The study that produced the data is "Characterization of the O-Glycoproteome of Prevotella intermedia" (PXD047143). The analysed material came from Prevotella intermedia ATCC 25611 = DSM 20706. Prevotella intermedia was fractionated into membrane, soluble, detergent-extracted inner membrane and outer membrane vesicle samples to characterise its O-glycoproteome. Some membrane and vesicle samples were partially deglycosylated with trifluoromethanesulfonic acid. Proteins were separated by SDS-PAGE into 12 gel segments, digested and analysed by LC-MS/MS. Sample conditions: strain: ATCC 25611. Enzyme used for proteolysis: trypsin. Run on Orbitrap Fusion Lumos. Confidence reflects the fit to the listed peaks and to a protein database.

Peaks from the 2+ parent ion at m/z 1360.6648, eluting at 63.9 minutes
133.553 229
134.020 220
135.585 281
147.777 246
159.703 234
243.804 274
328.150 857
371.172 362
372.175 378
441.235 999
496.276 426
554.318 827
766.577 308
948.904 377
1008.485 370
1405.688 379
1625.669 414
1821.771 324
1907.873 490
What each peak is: 1008.485 -> y9, 1405.688 -> y13, 328.150 -> b3 +(ac)-DGI, 441.235 -> b4 +I, 554.318 -> b5 +L
Candidate: (ac)-DGIILLFGNNESPVNSPANGYSPFR
Posterior probability: 0.35
Other contenders: another sequence or form (prob. 0.65)
Neutral mass: 2719.315 Da